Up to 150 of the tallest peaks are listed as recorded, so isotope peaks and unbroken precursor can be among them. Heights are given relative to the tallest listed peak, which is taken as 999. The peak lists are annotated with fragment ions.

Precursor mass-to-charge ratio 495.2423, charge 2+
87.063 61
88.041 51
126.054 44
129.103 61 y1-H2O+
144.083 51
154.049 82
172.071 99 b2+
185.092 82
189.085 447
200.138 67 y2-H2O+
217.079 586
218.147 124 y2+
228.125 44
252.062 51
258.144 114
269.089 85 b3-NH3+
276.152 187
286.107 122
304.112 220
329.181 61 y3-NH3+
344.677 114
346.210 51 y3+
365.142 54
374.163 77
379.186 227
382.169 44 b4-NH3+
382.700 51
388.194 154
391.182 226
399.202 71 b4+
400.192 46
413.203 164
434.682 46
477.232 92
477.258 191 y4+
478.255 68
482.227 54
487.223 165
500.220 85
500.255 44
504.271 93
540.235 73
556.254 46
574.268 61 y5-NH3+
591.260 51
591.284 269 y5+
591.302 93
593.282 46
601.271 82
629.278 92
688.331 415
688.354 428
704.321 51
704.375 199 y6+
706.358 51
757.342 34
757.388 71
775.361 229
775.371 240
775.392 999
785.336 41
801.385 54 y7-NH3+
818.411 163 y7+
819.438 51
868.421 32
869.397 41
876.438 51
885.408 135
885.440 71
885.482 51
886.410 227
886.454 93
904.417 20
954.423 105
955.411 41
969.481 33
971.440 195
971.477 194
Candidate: NGNLNMQAK
Estimated probability: 90%
Formula: C39H68N14O14S; Theoretical neutral mass: 988.4760 Da; Precursor mass error: -6.0 ppm; Intensity explained: 16%; Cleavages seen: 6 of 8; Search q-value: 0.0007; Protein's organism: Helicobacter pylori; Stretches of unproven order: N1-G2, A8-K9

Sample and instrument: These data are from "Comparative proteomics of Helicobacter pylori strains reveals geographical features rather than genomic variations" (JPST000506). Recorded for this sample: organism: Helicobacter pylori. Cleaved with trypsin.